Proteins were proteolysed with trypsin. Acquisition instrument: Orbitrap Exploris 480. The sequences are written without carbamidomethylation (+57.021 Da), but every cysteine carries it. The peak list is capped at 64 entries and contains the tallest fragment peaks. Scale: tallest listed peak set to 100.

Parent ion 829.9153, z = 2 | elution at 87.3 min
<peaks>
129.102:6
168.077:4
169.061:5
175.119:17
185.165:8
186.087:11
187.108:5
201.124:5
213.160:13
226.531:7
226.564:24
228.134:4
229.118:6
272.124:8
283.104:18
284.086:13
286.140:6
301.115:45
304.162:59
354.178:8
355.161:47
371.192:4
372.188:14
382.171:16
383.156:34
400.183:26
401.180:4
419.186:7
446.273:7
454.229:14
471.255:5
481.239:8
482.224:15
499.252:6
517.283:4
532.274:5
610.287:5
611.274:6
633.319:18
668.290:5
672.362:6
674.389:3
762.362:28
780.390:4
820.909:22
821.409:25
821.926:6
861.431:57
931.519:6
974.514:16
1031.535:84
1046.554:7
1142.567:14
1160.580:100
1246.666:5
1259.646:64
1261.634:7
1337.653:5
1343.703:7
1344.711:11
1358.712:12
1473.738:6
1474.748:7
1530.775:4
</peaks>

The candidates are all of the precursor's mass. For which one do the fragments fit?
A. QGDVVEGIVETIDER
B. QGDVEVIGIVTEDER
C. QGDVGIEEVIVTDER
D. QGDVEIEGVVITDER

The peptide is QGDVVEGIVETIDER (A).

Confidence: 0.99
Peak assignments:
y(1) 175.119
y(2) 304.162
y(3) 419.186
y(4) 532.274
y(5) 633.319
y(6) 762.362
y(7) 861.431
y(8) 974.514
y(9) 1031.535
y(10) 1160.580
y(11) 1259.646
y(12) 1358.712
y(13) 1473.738
y(14) 1530.775
b(2) 186.087
b(3) 301.115
b(4) 400.183
b(5) 499.252
y(3)-18 401.180
y(10)-18 1142.567
b(2)-18 168.077
b(2)-17 169.061
b(3)-18 283.104
b(3)-17 284.086
b(4)-18 382.171
b(4)-17 383.156
b(5)-18 481.239
b(5)-17 482.224
b(6)-18 610.287
b(7)-17 668.290
b(8)-18 780.390
b(13)-18 1337.653
a(4) 372.188
a(5) 471.255
prec-18^2 820.909
prec-17^2 821.409
int(IV-28) 185.165
int(VE-28) 201.124
int(IV) 213.160
int(VE) 229.118
int(GDV) 272.124
int(VEG) 286.140
int(GDVV) 371.192
y(13) 13C 1474.748